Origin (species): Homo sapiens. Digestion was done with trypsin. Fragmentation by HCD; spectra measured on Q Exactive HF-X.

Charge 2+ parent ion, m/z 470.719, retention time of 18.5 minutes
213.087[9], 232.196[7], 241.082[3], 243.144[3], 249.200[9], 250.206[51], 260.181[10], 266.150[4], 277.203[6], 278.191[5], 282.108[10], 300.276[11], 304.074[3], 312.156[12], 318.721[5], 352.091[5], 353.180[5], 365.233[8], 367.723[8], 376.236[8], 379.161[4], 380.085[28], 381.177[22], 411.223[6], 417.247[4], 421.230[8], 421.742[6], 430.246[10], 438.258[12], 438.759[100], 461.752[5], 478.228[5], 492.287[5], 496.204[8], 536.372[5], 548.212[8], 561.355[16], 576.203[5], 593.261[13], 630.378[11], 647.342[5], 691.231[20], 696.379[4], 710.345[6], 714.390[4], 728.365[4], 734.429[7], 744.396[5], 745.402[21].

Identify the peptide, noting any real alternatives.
{"PDS(ph)PVDVK(+4)": 0.99}

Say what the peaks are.
250.206: y2 | 380.085: b3 | 745.402: y7-H3PO4 | 691.231: b6 | 561.355: y5 | 593.261: b6-H3PO4 | 312.156: internal-PVD | 630.378: y6-H3PO4 | 282.108: b3-H3PO4 | 213.087: b2 | 365.233: y3 | 548.212: a5 | 232.196: y2-H2O | 710.345: y6-H2O | 411.223: internal-PVDV | 576.203: b5 | 352.091: a3 | 478.228: b5-H3PO4 | 379.161: b4-H3PO4

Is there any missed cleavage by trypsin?
The peptide contains none.

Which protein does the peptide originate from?
Protein CBFA2T1 (RUNX1T1, Q06455), residues 39 to 46.